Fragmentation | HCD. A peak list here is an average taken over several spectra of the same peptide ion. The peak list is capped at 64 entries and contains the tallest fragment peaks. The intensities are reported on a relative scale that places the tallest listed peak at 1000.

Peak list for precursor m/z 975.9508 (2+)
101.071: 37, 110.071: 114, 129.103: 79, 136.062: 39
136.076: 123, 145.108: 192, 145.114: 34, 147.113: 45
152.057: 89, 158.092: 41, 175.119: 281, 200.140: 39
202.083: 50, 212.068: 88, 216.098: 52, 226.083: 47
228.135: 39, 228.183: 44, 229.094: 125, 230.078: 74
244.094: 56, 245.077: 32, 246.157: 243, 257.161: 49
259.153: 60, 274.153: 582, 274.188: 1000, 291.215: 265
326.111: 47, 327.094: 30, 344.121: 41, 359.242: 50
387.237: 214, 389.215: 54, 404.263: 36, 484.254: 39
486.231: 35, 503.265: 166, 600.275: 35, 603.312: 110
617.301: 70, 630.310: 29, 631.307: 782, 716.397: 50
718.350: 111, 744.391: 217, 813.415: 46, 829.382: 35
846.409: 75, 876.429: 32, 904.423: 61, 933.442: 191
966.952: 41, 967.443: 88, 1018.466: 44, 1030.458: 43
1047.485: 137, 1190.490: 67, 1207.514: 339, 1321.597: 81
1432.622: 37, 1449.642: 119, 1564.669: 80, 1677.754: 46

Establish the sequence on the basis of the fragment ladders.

The uncharged mass of the precursor at m/z 975.9508 (2+) is 1949.887 Da.

From the C-terminus, the y series, with water plus one proton (19.018) as its origin:
y1 175.119: +156.101 = R
y2 274.188: +99.069 = V
y3 389.215: +115.027 = D
y5 617.301: +228.086 = a gap consistent with M + P, or N + N
y6 718.350: +101.049 = T
y7 846.409: +128.059 = Q
y8 933.442: +87.033 = S
y9 1047.485: +114.043 = N
y? 1207.514: +160.029 = a gap consistent with C + G
y? 1449.642: +242.128 = a gap consistent with E + L/I
y? 1564.669: +115.027 = D
From the last y ion to the intact peptide (MH+): 386.23 = a gap consistent with E + L/I, after taking off the terminal +144.10

b ladder as read from the N-terminus, with a proton (1.007) as the base:
b1 274.153: +273.146 = E with the terminal +144.10
b2 387.237: +113.084 = L/I
b4 631.307: +244.070 = a gap consistent with D + E, or M(+15.99) + P
b5 744.391: +113.084 = L/I
b? 904.423: +160.032 = a gap consistent with C + G
b? 1018.466: +114.043 = N

Across the two ladders, b 631.307 to the complement of y 1449.642: 129.05 = E

So far the sequence reads (itraq4)-ELDEL[160.032 Da]NSQT[228.086 Da]DVR, with masses in place of the unread parts. Mass does not tell L from I, so L stands for either.

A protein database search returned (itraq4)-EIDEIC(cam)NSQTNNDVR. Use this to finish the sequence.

- C(cam): calculated 160.031, observed 160.032
- NN: calculated 228.086, observed 228.086
The peptide's calculated mass is 1949.887 Da.

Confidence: almost certain
Peak identities: 101.07 is imm(Q); 145.11 is tag ion; 158.09 is y1-NH3; 175.12 is y1; 202.08 is int. NS; 216.10 is int. SQ; 229.09 is int. NN; 230.08 is int. ND; 245.08 is int. DE; 246.16 is a1; 257.16 is y2-NH3; 274.15 is b1; 274.19 is y2; 344.12 is int. NND; 359.24 is a2; 387.24 is b2; 389.22 is y3; 484.25 is b3-H2O; 486.23 is y4-NH3; 600.28 is y5-NH3; 603.31 is a4; 617.30 is y5; 631.31 is b4; 716.40 is a5; 718.35 is y6; 744.39 is b5; 829.38 is y7-NH3; 846.41 is y7; 876.43 is a6; 904.42 is b6; 933.44 is y8; 966.95 is p-H2O^2; 967.44 is p-NH3^2; 1018.47 is b7; 1030.46 is y9-NH3; 1047.49 is y9; 1190.49 is y10-NH3; 1207.51 is y10; 1432.62 is y12-NH3; 1449.64 is y12; 1564.67 is y13